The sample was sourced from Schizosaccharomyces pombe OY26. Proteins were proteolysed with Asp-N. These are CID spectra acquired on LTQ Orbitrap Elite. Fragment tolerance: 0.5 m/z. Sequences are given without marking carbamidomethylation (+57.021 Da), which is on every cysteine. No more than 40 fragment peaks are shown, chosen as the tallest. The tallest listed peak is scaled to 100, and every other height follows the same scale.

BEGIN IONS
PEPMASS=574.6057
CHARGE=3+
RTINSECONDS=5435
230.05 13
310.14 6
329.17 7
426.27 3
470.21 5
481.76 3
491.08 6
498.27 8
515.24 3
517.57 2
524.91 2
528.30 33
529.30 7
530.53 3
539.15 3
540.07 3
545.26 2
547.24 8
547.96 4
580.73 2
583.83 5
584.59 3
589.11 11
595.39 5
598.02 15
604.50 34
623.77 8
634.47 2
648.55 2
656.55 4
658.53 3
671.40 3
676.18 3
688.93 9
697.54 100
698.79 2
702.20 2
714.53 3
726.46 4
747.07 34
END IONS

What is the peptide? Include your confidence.
DNVWNLEHSVFAPHG
Estimated confidence: confident, 99%
Next best: nothing close

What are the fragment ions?
230.05 b2, 310.14 y3, 329.17 b3, 426.27 y8 2+, 515.24 b4, 528.30 y5, 529.30 y5 iso1, 547.24 y10 2+, 598.02 b10 2+, 604.50 y11 2+, 671.40 b11 2+, 697.54 y12 2+, 747.07 y13 2+

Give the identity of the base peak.
m/z 697.54 is assigned as y12 2+, that is, the last 12 residues (WNLEHSVFAPHG), charge 2+.

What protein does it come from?
Probable lysophospholipase 3 (plb3, O13857), residues 202 to 216; number of other genes with the same peptide: 1.